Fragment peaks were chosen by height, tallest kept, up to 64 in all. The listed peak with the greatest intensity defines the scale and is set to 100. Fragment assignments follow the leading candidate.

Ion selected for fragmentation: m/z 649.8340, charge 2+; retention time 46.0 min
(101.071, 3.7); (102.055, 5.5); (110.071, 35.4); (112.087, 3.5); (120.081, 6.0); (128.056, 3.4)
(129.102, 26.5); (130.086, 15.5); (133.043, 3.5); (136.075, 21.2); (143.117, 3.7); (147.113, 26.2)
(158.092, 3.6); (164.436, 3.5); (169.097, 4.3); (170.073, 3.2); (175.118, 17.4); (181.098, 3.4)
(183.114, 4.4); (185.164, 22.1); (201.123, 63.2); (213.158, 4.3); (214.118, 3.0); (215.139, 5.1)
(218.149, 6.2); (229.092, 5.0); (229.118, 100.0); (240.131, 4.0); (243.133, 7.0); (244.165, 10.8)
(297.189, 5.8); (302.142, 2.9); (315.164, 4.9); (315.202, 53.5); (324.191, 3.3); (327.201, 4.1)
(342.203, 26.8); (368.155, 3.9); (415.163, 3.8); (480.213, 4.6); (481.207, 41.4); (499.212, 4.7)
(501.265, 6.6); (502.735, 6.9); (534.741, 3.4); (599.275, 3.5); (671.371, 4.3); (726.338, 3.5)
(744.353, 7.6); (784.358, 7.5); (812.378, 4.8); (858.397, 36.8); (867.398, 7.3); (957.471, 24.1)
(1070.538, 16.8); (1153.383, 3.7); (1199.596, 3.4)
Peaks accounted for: 229.118 is b(2), 201.123 is a(2), 315.202 is y(3), 858.397 is y(8), 342.203 is b(3), 129.102 is y(1)-H2O, 147.113 is y(1), 957.471 is y(9), 185.164 is LV-CO internal, 1070.538 is y(10), 130.086 is y(1)-NH3, 744.353 is y(7), 243.133 is EL internal, 501.265 is y(5), 218.149 is y(2), 297.189 is y(3)-H2O, 102.055 is imm E, 215.139 is EL-CO internal, 315.164 is y(6)++, 169.097 is PA internal, 213.158 is LV internal, 327.201 is LVN internal, 415.163 is NS(fo)QG internal, 101.071 is imm Q, 726.338 is y(7)-H2O, 1199.596 is y(11), 324.191 is b(3)-H2O, 214.118 is VN internal
Suggested sequence: VELVNS(fo)QGEPAK - 90%
Chemical formula: C55H91N15O21
Calculated monoisotopic mass: 1297.6514 Da
Error: +1.6 ppm
Bond coverage: 10 of 11
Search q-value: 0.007
Measured neutral mass: 1297.653 Da

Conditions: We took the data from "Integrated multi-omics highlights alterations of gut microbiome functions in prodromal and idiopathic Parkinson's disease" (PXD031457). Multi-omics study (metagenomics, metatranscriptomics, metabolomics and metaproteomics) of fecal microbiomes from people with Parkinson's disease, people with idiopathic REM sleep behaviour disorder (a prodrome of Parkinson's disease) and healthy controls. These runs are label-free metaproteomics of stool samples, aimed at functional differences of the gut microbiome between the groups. Experimental condition: organism: human gut metagenome; material: feces. Digestion was done with trypsin. Acquired on Q Exactive HF.